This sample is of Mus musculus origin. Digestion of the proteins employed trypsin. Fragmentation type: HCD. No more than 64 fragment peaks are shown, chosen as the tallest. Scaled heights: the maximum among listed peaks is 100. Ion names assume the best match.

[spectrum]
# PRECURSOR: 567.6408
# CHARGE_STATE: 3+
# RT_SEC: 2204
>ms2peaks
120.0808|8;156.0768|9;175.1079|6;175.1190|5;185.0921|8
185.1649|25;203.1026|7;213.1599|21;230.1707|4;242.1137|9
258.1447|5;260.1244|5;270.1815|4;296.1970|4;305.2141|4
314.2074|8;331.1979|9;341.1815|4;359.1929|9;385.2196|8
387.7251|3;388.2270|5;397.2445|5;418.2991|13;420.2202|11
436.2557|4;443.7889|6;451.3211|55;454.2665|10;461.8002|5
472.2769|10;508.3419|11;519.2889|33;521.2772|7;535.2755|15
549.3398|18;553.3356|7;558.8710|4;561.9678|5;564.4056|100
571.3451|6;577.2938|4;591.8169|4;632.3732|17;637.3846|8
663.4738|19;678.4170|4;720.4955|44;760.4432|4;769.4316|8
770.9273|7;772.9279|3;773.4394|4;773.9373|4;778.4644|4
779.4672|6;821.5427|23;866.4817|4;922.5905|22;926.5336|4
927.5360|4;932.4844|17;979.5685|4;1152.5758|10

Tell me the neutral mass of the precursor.
It comes to 1699.901 Da, via (m/z − 1.00728) × 3.

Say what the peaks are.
{"175.12": "y1 +R", "420.22": "y4 +SAS", "519.29": "y5 +V", "632.37": "y6 +I", "769.43": "y7 +H", "385.22": "y7(2+)", "1152.58": "y11", "418.30": "b1 +[TMTpro]-I", "549.34": "b2 +M", "932.48": "b6", "535.28": "b7(2+) +H", "591.82": "b8(2+) +I", "561.97": "p-NH3(3+)", "258.14": "internal VSA", "305.21": "tag ion"}

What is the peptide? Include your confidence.
  [TMTpro]-IMPNGDHIVSASR | very strong

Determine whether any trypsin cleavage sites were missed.
Count: 0.

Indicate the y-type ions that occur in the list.
y1, y4, y5, y6, y7 and y11.

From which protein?
Platelet-activating factor acetylhydrolase IB subunit beta (Pafah1b1, P63005), residues 200 to 212.